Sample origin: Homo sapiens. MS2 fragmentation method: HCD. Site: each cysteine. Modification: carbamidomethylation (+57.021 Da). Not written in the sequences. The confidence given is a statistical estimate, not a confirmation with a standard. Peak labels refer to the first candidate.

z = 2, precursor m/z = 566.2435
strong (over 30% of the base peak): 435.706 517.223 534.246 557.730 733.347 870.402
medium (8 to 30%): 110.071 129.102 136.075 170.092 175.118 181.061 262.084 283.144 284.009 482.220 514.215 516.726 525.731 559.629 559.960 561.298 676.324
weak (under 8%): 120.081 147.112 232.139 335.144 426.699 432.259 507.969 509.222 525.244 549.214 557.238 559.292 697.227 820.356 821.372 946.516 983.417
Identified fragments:
175.12	y1
232.14	y2
432.26	y4
561.30	y5
676.32	y6
733.35	y7
870.40	y8
435.71	y8^2+
509.22	y9^2+
262.08	b2
426.70	y8-H2O^2+
335.14	b3-CH4SO
534.25	p-CH4SO^2+
557.24	p-H2O^2+
557.73	p-NH3^2+
110.07	imm H
Candidates:
1. NM[Oxidation]HGDETVGR [high, 99%]
Explained intensity: 62%; Bond coverage: 8 of 9; From protein: Carboxypeptidase M (CPM, P14384); Species: Homo sapiens; Measured neutral mass: 1130.472 Da; Residues the ladder does not order: T7-V8